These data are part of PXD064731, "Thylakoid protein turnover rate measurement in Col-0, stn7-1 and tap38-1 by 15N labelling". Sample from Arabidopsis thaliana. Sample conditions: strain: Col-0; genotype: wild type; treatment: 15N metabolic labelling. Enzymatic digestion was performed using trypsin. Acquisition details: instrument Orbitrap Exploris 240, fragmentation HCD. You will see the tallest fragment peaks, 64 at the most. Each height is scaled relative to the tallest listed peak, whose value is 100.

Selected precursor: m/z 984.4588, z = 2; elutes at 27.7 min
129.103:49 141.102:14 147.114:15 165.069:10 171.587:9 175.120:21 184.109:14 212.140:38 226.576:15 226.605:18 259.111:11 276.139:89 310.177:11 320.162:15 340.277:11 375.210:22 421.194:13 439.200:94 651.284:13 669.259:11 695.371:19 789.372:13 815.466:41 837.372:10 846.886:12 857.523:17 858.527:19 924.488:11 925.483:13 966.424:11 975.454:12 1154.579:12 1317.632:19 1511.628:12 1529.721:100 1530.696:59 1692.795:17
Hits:
  M(ox)KYPDYTETQSGLQYK	0.99
Mods: oxidation on M1
Elemental formula: C87H130N20O30S
Calculated monoisotopic mass: 1966.8982 Da
Share of listed intensity explained: 67%
Bond coverage: 9 of 15
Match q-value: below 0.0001
Measured neutral mass: 1966.903 Da
Order taken from the database: M1-K2, P4-D5, T7-E8, T9-Q10, S11-L13
Peak annotations:
ion	m/z
y1-H2O	129.103
y1	147.114
b2-CH4SO	212.140
b2-NH3	259.111
b2	276.139
y2	310.177
b3-H2O	421.194
b3	439.200
b5	651.284
y6	695.371
y14 2+	846.886
y8	924.488
precursor-H2O 2+	975.454
y10	1154.579
y11	1317.632
y13	1529.721
b13	1530.696
y14	1692.795